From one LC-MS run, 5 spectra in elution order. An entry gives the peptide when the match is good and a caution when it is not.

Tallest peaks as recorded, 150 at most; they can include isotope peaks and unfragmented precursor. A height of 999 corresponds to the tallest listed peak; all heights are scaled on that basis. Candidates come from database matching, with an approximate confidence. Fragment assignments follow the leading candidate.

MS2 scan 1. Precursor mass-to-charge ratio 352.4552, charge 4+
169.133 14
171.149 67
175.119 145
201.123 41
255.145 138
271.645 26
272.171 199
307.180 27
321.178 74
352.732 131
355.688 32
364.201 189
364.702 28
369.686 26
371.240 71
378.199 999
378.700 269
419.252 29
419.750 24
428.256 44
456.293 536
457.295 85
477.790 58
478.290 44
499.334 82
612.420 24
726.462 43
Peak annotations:
m/z 175.119: y1 +R
m/z 272.171: y2 +P
m/z 456.293: y4 +AL
m/z 271.645: b4++
m/z 321.178: b5++ +V
m/z 378.199: b6++ +N
m/z 255.145: y2-NH3
m/z 369.686: b6-NH3++
m/z 378.700: b6++ isotope
m/z 457.295: y4 isotope
Sequence: RNRN[+0.9840]VNPVALPR
Estimated probability: 0.50
Runners-up: RN[+0.9840]RNVNPVALPR - 0.45
The site of the modification is ambiguous.
Observed mass: 1405.792 Da

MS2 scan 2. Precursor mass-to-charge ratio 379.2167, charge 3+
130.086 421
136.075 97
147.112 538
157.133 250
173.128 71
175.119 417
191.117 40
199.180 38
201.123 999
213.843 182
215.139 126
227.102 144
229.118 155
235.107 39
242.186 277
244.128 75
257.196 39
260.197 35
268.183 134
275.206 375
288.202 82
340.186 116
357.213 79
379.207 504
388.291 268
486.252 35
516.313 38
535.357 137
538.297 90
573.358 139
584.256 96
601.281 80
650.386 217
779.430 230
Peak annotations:
m/z 147.112: y1 +K
m/z 275.206: y2 +K
m/z 388.291: y3 +L
m/z 535.357: y4 +F
m/z 268.183: y4++
m/z 650.386: y5 +N[+0.9840]
m/z 779.430: y6 +Q[+0.9840]
m/z 244.128: b2 +KD
m/z 357.213: b3 +L
m/z 486.252: b4 +Q[+0.9840]
m/z 601.281: b5 +N[+0.9840]
m/z 130.086: y1-NH3
m/z 257.196: y2-H2O
m/z 227.102: b2-NH3
m/z 340.186: b3-NH3
m/z 584.256: b5-NH3
m/z 201.123: int DL-CO
m/z 229.118: int DL
m/z 242.186: int LK
Sequence: KDLQ[+0.9840]N[+0.9840]FLKK
Estimated probability: 0.99
Runners-up: n/a
Molecular formula: C52H86N12O16; Precursor mass error: -0.2 ppm; Observed mass: 1134.628 Da

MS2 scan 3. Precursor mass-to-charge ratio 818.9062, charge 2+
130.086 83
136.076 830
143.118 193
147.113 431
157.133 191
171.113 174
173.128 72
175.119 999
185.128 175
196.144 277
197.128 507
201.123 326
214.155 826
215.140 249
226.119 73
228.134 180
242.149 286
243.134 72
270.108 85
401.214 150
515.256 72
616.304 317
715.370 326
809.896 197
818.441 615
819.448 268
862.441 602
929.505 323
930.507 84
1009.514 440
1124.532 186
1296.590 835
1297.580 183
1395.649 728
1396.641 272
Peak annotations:
m/z 175.119: y1 +R
m/z 401.214: y3 +PE
m/z 515.256: y4 +N
m/z 616.304: y5 +T
m/z 715.370: y6 +V
m/z 862.441: y7 +F
m/z 1009.514: y8 +F
m/z 1124.532: y9 +D
m/z 1296.590: y11 +GD
m/z 1395.649: y12 +V
m/z 242.149: b2 +QI
m/z 214.155: a2
m/z 809.896: precursor-H2O++
m/z 173.128: int VT-CO
m/z 201.123: int VT
m/z 1297.580: y11 isotope
m/z 1396.641: y12 isotope
Sequence: QIVGDDFFVTNPER
Estimated probability: 0.99
Runners-up: n/a
Molecular formula: C73H109N19O24; Precursor mass error: +5.2 ppm; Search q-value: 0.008; Observed mass: 1635.798 Da; Termini: one end was not made by the enzyme

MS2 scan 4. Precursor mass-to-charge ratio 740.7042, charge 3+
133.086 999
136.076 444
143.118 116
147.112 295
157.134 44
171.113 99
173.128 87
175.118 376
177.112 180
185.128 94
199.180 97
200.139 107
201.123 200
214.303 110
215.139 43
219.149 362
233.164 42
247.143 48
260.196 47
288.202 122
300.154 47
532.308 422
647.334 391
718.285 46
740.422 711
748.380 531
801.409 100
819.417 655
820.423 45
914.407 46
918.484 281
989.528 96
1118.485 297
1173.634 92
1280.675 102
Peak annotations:
m/z 147.112: y1 +K
m/z 260.196: y2 +I
m/z 532.308: y5 +SGQ
m/z 647.334: y6 +N[+0.9840]
m/z 748.380: y7 +T
m/z 819.417: y8 +A
m/z 918.484: y9 +V
m/z 989.528: y10 +A
m/z 718.285: b7
m/z 1118.485: b11
m/z 801.409: y8-H2O
m/z 914.407: b9-H2O
m/z 143.118: int AV-CO
m/z 157.134: int IA-CO
m/z 171.113: int AV
m/z 173.128: int VT-CO
m/z 185.128: int IA
m/z 201.123: int VT
m/z 215.139: int TI
m/z 300.154: int IAD
m/z 820.423: y8 isotope
Sequence: SGETEDVTIADLAVATN[+0.9840]SGQIK
Estimated probability: 0.85
Runners-up: another sequence or form - 0.15
Molecular formula: C92H154N24O39; Precursor mass error: +4.6 ppm; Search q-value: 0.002; Observed mass: 2219.091 Da

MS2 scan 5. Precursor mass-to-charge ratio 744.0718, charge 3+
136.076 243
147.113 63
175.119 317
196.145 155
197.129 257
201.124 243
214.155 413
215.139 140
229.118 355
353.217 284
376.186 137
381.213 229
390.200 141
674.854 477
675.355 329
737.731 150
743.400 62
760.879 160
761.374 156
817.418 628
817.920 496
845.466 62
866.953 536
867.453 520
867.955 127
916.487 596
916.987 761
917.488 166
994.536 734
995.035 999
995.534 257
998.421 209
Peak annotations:
m/z 175.119: y1 +R
m/z 845.466: y7
m/z 674.854: y12++
m/z 760.879: y14++ +GD
m/z 817.418: y15++ +L
m/z 866.953: y16++ +V
m/z 916.487: y17++ +V
m/z 994.536: y19++ +GV
m/z 381.213: b4-NH3
m/z 214.155: a2
m/z 737.731: precursor-H2O+++
m/z 201.124: int TV
m/z 229.118: int ID
m/z 675.355: y12++ isotope
m/z 761.374: y14++ isotope
m/z 817.920: y15++ isotope
m/z 867.453: y16++ isotope
m/z 867.955: y16++ 2nd isotope
m/z 916.987: y17++ isotope
m/z 917.488: y17++ 2nd isotope
m/z 995.035: y19++ isotope
m/z 995.534: y19++ 2nd isotope
Sequence: QIGVVVLGDFAGIDEGQTVRR at M+1
Estimated probability: 0.90
Runners-up: n/a
Molecular formula: C97H161N29O31; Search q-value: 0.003; Observed mass: 2229.194 Da (M+1 peak)

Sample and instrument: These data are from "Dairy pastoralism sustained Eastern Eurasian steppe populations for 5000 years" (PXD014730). Ancient dental calculus from individuals at archaeological sites in the Eastern Eurasian steppe was analysed by shotgun proteomics to detect dietary milk proteins. The aim was to date the onset of ruminant and horse dairying across about 5000 years. Conditions of this sample: organism: Homo sapiens (ancient); material: dental calculus; extract: demineralized, SP3 protein extraction. Digested with trypsin. The mass spectrometer was Q Exactive.